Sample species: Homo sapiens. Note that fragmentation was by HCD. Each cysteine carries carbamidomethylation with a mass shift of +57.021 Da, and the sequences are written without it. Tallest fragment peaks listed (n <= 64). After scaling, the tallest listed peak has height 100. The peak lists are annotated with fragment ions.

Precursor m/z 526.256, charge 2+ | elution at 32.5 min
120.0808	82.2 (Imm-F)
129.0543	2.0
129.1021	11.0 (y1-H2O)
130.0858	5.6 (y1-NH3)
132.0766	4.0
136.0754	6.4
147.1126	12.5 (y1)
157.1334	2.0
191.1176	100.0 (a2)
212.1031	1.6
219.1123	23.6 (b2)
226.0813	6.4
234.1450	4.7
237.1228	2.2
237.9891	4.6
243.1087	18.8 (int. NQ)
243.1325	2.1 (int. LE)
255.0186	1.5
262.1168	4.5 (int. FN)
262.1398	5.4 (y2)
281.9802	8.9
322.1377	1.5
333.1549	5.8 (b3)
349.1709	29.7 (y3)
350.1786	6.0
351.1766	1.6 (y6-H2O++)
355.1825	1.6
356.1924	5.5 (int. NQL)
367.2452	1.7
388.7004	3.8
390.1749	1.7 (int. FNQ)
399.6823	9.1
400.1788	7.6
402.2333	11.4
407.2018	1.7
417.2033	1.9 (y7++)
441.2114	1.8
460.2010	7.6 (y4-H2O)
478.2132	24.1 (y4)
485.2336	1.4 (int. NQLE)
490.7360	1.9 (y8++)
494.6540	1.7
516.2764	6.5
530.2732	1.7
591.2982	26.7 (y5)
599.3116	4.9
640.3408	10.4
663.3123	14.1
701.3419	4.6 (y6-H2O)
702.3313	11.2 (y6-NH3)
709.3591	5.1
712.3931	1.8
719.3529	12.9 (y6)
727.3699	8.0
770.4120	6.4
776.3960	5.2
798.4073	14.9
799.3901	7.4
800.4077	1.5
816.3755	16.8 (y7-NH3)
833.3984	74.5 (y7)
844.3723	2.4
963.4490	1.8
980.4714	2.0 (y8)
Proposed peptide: AFNQLESDK
Estimated probability: 0.99
Mods: none | Chemical formula: C45H70N12O17 | Explained intensity: 73% | From protein: Polypeptide N-acetylgalactosaminyltransferase 16 (GALNT16, Q8N428) | Protein positions: 90-98 | Neutral mass: 1050.497 Da | Order not fixed by the main ion series: none